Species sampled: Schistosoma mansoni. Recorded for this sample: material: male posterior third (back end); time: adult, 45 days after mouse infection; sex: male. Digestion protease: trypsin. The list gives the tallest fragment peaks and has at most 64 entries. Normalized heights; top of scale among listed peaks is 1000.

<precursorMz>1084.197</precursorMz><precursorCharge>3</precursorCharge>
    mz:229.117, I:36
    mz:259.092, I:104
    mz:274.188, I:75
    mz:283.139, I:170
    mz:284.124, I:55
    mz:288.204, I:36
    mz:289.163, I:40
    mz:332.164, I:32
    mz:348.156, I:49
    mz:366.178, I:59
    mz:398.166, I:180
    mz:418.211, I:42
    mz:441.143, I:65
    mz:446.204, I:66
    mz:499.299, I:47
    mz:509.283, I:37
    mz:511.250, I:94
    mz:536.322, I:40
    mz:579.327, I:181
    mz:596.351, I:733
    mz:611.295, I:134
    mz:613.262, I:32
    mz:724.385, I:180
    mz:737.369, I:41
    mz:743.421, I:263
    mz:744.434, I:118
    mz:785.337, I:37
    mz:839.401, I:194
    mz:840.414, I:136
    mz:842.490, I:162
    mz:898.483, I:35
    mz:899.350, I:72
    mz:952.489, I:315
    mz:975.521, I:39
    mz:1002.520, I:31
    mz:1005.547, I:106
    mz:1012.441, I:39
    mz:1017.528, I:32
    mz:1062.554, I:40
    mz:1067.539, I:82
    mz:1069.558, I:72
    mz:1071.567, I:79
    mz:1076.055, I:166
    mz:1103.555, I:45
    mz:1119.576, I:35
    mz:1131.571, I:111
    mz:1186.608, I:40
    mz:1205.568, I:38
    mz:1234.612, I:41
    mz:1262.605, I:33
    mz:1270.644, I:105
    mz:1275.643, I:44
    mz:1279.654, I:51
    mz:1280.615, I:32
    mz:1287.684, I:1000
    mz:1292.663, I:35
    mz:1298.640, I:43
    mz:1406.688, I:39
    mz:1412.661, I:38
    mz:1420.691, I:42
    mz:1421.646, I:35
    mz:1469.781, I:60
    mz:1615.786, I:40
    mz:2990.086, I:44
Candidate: STWVHIDLPGQGDGEEELPANYVFPPINR
Certainty: 99%
Next best: none
Modifications: none; Formula: C147H216N38O46; Calculated monoisotopic mass: 3249.5731 Da; Intensity explained: 59%; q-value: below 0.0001; Protein: Ndr family, putative (A0A3Q0KBB7); Taxon: Schistosoma mansoni; Residues whose order the peaks leave open: S1-H5, P9-Q11, G12-L18, P19-N21, P26-I27, N28-R29
What each peak is:
    mz:229.117, I:36, label:internal-ID
    mz:259.092, I:104, label:internal-EE
    mz:274.188, I:75, label:?
    mz:283.139, I:170, label:internal-PGQ
    mz:284.124, I:55, label:?
    mz:288.204, I:36, label:?
    mz:289.163, I:40, label:y2
    mz:332.164, I:32, label:?
    mz:348.156, I:49, label:?
    mz:366.178, I:59, label:internal-HID
    mz:398.166, I:180, label:?
    mz:418.211, I:42, label:?
    mz:441.143, I:65, label:?
    mz:446.204, I:66, label:internal-PANY
    mz:499.299, I:47, label:y4
    mz:509.283, I:37, label:?
    mz:511.250, I:94, label:?
    mz:536.322, I:40, label:?
    mz:579.327, I:181, label:y5-NH3
    mz:596.351, I:733, label:y5
    mz:611.295, I:134, label:b5
    mz:613.262, I:32, label:?
    mz:724.385, I:180, label:b6
    mz:737.369, I:41, label:?
    mz:743.421, I:263, label:y6
    mz:744.434, I:118, label:?
    mz:785.337, I:37, label:?
    mz:839.401, I:194, label:b7
    mz:840.414, I:136, label:?
    mz:842.490, I:162, label:y7
    mz:898.483, I:35, label:?
    mz:899.350, I:72, label:?
    mz:952.489, I:315, label:b8
    mz:975.521, I:39, label:?
    mz:1002.520, I:31, label:?
    mz:1005.547, I:106, label:y8
    mz:1012.441, I:39, label:?
    mz:1017.528, I:32, label:?
    mz:1062.554, I:40, label:?
    mz:1067.539, I:82, label:?
    mz:1069.558, I:72, label:?
    mz:1071.567, I:79, label:?
    mz:1076.055, I:166, label:?
    mz:1103.555, I:45, label:?
    mz:1119.576, I:35, label:?
    mz:1131.571, I:111, label:?
    mz:1186.608, I:40, label:?
    mz:1205.568, I:38, label:?
    mz:1234.612, I:41, label:b11
    mz:1262.605, I:33, label:?
    mz:1270.644, I:105, label:?
    mz:1275.643, I:44, label:?
    mz:1279.654, I:51, label:?
    mz:1280.615, I:32, label:?
    mz:1287.684, I:1000, label:y11
    mz:1292.663, I:35, label:?
    mz:1298.640, I:43, label:?
    mz:1406.688, I:39, label:?
    mz:1412.661, I:38, label:?
    mz:1420.691, I:42, label:?
    mz:1421.646, I:35, label:?
    mz:1469.781, I:60, label:?
    mz:1615.786, I:40, label:?
    mz:2990.086, I:44, label:?